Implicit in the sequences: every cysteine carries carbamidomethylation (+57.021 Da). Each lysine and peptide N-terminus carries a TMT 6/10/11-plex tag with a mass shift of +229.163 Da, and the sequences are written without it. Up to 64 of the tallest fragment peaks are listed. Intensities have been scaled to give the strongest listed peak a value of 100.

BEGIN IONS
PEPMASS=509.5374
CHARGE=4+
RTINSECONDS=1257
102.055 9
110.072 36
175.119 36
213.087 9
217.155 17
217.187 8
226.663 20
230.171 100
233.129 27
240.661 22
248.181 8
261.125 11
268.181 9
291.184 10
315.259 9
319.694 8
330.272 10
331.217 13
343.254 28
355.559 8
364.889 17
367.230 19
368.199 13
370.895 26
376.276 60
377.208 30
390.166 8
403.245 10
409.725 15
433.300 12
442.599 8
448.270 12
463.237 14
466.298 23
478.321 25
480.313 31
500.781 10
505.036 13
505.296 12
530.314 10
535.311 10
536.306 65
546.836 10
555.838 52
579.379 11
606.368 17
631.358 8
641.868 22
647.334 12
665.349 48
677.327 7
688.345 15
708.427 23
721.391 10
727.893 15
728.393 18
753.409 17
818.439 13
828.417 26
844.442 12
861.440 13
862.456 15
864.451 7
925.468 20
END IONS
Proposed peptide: IHTGDKPYECK
Estimated confidence: 0.98
PTMs: only the fixed ones | Molecular formula: C82[13C]12H150N19[15N]3O25S | Theoretical neutral mass: 2034.1177 Da | Mass error: +1.4 ppm | Backbone bonds with an ion: 10 of 10 | Residues the ladder does not order: none
Fragment matches: 230.171 [whole tag] | 536.306 [y(2)] | 376.276 [y(1)] | 555.838 [b(6)^2] | 665.349 [y(3)] | 110.072 [imm. H] | 480.313 [b(2)] | 377.208 [b(5)^2] | 343.254 [b(1)] | 233.129 [int PY-CO] | 370.895 [b(6)^3] | 828.417 [y(4)] | 240.661 [b(2)^2] | 641.868 [y(6)^2] | 925.468 [y(5)] | 728.393 [y(8)^2 isotope] | 753.409 [b(5)] | 727.893 [y(8)^2] | 463.237 [y(5)^2] | 368.199 [b(5)-H2O^2] | 505.036 [p-H2O^4] | 647.334 [y(3)-H2O] | 261.125 [int PY] | 546.836 [b(6)-H2O^2] | 403.245 [b(7)^3] | 530.314 [int GDK] | 291.184 [b(3)^2] | 315.259 [a(1)] | 102.055 [imm. E] | 631.358 [int TGDK] | 390.166 [int PYE] | 319.694 [b(4)^2]

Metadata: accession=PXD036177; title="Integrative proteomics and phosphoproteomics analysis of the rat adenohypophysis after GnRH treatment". This one is from Rattus norvegicus. Recorded for this sample: material: adenohypophysis; multiplexed conditions: negative control and GnRH (gonadorelin) treated. Proteins were digested with trypsin. The instrument in this experiment was Q Exactive HF; ions were fragmented by HCD.